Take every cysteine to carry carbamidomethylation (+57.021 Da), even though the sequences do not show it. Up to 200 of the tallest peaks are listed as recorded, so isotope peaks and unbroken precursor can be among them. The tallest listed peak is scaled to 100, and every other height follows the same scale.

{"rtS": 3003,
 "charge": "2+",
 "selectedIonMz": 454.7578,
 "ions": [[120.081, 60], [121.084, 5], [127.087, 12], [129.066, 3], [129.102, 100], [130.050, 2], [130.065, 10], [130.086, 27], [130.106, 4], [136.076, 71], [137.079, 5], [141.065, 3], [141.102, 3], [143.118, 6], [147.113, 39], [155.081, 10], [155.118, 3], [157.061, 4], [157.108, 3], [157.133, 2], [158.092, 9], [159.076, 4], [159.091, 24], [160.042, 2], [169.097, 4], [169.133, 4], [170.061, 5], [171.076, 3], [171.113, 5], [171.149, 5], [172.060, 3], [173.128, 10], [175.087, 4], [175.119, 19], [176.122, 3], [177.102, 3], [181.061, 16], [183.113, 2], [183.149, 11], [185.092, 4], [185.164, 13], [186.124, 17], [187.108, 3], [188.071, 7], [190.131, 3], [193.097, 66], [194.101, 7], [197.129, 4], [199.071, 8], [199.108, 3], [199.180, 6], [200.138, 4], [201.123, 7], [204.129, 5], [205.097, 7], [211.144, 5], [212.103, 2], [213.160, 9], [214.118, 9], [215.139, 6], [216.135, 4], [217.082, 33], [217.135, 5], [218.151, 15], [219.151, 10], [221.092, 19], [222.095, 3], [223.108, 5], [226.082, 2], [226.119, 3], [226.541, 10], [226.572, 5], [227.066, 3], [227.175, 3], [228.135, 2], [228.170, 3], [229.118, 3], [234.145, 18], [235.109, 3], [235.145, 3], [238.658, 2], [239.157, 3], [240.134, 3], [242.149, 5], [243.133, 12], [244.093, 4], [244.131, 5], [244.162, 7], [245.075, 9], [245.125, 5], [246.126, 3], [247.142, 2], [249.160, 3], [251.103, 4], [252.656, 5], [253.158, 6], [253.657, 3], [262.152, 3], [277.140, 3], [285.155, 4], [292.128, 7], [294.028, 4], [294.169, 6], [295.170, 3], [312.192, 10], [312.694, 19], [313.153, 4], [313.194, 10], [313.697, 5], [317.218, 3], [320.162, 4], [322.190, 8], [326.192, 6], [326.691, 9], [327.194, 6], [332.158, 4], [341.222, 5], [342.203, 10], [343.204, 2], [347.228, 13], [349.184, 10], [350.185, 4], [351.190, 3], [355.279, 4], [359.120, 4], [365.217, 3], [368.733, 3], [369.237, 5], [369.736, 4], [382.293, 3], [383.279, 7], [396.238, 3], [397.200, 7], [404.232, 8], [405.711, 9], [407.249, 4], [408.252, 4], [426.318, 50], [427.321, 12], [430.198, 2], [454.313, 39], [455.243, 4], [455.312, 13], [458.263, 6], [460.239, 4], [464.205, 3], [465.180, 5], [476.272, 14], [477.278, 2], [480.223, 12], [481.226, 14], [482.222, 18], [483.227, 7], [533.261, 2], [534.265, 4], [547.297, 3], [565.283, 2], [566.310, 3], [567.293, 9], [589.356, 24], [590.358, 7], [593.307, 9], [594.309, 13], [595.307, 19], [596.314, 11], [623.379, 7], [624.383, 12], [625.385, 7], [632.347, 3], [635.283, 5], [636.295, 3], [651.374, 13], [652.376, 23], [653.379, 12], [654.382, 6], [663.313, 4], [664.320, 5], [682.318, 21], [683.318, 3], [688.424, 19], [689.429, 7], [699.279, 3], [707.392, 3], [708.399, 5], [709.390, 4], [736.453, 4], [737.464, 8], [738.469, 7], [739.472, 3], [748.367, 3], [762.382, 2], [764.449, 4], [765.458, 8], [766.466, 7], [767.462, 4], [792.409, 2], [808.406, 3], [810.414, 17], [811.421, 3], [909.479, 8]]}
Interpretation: GYVIELSK
Posterior probability: 99%
Share of listed intensity explained: 27%
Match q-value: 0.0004
From protein: PDZ domain-containing protein (Ferpe_0387, H9UAI4)
Position in protein: 89-96
Residues whose order the peaks leave open: G1-Y2
Identified fragments: 129.102 y1-H2O+ | 136.076 imm(Y) | 193.097 a2+ | 147.113 y1+ | 130.086 y1-NH3+ | 589.356 y5+ | 688.424 y6+ | 221.092 b2+ | 234.145 y2+ | 476.272 y4+ | 347.228 y3+ | 342.203 int VIE | 590.358 y5+ iso1 | 689.429 y6+ iso1 | 194.101 a2+ iso1 | 458.263 y4-H2O+ | 137.079 imm(Y) iso1 | 216.135 y2-H2O+ | 320.162 b3+ | 222.095 b2+ iso1 | 477.278 y4+ iso1 | 343.204 int VIE iso1

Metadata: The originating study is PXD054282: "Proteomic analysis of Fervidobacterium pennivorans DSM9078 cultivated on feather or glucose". Species sampled: Fervidobacterium pennivorans DSM 9078. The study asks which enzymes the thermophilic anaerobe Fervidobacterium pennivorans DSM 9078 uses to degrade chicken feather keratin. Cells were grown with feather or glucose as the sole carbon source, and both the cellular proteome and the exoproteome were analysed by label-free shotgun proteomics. For digestion, trypsin was used. Instrument of acquisition: Orbitrap Exploris 480.